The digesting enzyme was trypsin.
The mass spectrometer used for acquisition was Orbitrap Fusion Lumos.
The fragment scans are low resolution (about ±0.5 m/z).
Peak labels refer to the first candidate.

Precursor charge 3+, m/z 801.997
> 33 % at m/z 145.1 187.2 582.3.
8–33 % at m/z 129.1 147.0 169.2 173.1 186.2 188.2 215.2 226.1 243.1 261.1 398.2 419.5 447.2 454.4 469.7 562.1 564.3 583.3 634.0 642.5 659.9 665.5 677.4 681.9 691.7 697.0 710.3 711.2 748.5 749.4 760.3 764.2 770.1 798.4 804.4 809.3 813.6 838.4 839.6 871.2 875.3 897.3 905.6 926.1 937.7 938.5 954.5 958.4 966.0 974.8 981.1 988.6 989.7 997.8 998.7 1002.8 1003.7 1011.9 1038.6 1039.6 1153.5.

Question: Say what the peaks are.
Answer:
* 129.1 = y1-H2O
* 147.0 = y1
* 187.2 = a2
* 215.2 = b2
* 243.1 = y2-H2O or y4++
* 261.1 = y2
* 398.2 = y3
* 564.3 = y5-H2O
* 582.3 = y5
* 583.3 = y5 isotope
* 634.0 = y11++
* 691.7 = y12++
* 710.3 = y6
* 711.2 = y6 isotope
* 813.6 = y14++
* 838.4 = y7
* 839.6 = y7 isotope
* 871.2 = y15++
* 905.6 = y16-H3PO4++
* 937.7 = y8
* 954.5 = y16++
* 1011.9 = y17++

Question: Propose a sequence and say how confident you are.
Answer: TLS(ph)DS(ph)DEDDDDVVKKPSHNK 90% / T(ph)LSDS(ph)DEDDDDVVKKPSHNK 10%
These differ only in where the modification sits.

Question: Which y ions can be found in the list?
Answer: y1, y2, y3, y5, y6, y7, y8, y11, y12, y14, y15, y16 and y17.

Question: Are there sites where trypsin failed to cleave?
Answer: Count: 1. Location: after K14.

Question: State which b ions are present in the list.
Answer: b2.

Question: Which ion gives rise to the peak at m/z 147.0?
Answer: m/z 147.0: y1, the last residue (K), charge 1+.